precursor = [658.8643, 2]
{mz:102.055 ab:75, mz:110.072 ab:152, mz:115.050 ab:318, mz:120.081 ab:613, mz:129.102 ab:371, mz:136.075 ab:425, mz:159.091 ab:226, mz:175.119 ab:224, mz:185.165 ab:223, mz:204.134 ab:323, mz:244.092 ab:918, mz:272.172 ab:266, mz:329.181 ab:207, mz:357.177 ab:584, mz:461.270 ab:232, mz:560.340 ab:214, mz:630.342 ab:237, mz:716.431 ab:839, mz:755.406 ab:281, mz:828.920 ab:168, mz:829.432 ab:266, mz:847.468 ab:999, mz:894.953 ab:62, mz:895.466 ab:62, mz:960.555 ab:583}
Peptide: GGEILMGVVGSIGK - 0.99
Calculated monoisotopic mass: 1315.7170 Da
Error: -2.2 ppm
Matched intensity: 65%
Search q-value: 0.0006
Organism: Pseudomonas putida
Explained peaks:
204.134  y2
461.270  y5
560.340  y6
716.431  y8
847.468  y9
960.555  y10
115.050  b2
244.092  b3
357.177  b4
129.102  y1-H2O
895.466  b10-H2O
329.181  a4
102.055  immonium E

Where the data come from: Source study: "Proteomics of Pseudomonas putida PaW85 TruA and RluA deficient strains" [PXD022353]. This sample is of Pseudomonas putida KT2440 origin. Sample details: strain: PaW85 (KT2440 isogenic); material: whole cells; genotype: rluA deletion; medium: M9 glucose + casamino acids; time: mid-log phase. The proteins were cleaved with trypsin. Data were collected on LTQ Orbitrap XL.